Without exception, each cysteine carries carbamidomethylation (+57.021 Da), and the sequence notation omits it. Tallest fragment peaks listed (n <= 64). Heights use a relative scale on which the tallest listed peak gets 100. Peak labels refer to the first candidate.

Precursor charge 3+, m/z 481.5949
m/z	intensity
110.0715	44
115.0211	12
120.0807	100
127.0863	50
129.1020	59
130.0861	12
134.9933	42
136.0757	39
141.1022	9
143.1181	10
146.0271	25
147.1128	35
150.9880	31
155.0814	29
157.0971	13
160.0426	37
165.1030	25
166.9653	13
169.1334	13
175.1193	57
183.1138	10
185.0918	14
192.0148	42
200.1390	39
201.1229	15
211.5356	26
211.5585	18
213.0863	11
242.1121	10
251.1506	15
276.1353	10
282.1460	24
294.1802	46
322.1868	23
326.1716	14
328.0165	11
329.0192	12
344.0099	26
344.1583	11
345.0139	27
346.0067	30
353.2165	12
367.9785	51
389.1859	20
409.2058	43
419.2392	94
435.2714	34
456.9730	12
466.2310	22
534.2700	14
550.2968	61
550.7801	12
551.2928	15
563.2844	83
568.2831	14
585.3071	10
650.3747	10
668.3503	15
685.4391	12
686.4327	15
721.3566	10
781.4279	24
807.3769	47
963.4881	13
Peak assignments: 147.1128 y1 +K | 294.1802 y2 +F | 409.2058 y3 +N[Deamidated] | 466.2310 y4 +G | 563.2844 y5 +P | 282.1460 y5++ | 668.3503 b6 | 781.4279 b7 +L | 129.1020 y1-H2O | 130.0861 y1-NH3 | 326.1716 internal PDL | 120.0807 Imm-F
Peptide candidates: {"MKPVPDLVPGN[Deamidated]FK": "98%"}
Modified residues: deamidation on N11
Formula: C67H107N15O18S
Backbone bonds with an ion: 7 of 12
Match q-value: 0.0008
Protein: Fibrinogen alpha chain (FGA, P02671)
Protein positions: 226-238
Protein's organism: Homo sapiens
Stretches of unproven order: M1-D6

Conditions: The sample under study is from Homo sapiens. Sample conditions: material: aortic valve leaflet; extract: 4 M guanidine hydrochloride extract (core matrisome), deglycosylated. Proteolytic enzyme: trypsin. Fragmentation was carried out by HCD, with Q Exactive HF as the instrument.